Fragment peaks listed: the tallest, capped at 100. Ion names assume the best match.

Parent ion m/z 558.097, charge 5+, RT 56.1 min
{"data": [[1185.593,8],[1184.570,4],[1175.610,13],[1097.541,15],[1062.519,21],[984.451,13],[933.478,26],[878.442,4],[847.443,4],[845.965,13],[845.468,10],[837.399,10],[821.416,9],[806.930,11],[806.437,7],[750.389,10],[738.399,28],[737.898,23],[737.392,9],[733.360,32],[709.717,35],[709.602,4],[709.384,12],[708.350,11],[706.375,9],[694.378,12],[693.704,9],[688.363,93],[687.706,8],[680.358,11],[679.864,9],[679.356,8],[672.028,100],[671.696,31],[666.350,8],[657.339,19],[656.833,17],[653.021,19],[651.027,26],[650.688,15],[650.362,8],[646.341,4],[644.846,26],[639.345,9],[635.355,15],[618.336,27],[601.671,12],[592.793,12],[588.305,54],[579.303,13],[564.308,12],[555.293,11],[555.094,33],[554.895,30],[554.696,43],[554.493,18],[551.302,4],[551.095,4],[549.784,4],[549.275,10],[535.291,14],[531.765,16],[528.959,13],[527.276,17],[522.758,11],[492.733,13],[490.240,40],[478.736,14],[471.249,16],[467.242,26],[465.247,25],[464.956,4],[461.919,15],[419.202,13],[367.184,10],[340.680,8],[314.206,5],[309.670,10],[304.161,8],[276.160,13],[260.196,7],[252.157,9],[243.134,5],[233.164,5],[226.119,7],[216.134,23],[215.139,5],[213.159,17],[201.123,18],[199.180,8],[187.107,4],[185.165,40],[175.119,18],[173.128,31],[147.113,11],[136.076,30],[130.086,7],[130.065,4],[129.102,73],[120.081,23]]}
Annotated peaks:
175.119: y(1)
304.161: y(2)
490.240: y(3)
618.336: y(4)
309.670: y(4)++
733.360: y(5)
367.184: y(5)++
933.478: y(7)
467.242: y(7)++
1062.519: y(8)
531.765: y(8)++
1175.610: y(9)
588.305: y(9)++
644.846: y(10)++
688.363: y(11)++
737.898: y(12)++
845.468: y(14)++
601.671: y(15)+++
650.688: y(16)+++
693.704: y(17)+++
579.303: b(4)
708.350: b(5)
837.399: b(6)
419.202: b(6)++
984.451: b(7)
492.733: b(7)++
1097.541: b(8)
549.275: b(8)++
1184.570: b(9)
592.793: b(9)++
656.833: b(10)++
706.375: b(11)++
471.249: b(11)+++
806.437: b(13)++
522.758: y(8)-H2O++
679.356: y(11)-H2O++
680.358: a(5)
554.493: precursor-H2O^5
554.696: precursor-NH3^5
173.128: internal LS-CO
187.107: internal VS
201.123: internal LS
215.139: internal LE-CO
216.134: internal SK
243.134: internal LE
314.206: internal SIL
120.081: Imm-F
136.076: Imm-Y
554.895: precursor-NH3^5 M+1
555.094: precursor-NH3^5 M+2
555.293: precursor-NH3^5 M+3
651.027: y(16)+++ M+1
657.339: b(10)++ M+1
738.399: y(12)++ M+1
845.965: y(14)++ M+1
Peptide candidates: {"RKMYEEFLSKVSILESLDKWER": 0.99}
Mods: none | Elemental formula: C126H200N32O37S | Intensity explained: 61% | Bond coverage: 17 of 21 | Protein match: cAMP-dependent protein kinase type I-alpha regulatory subunit (PRKAR1A, P10644) | Location: 243-264 | Protein's organism: Homo sapiens

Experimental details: Sampled organism(s): Homo sapiens. Enzymatic digestion was performed using trypsin. MS/MS fragmentation: HCD.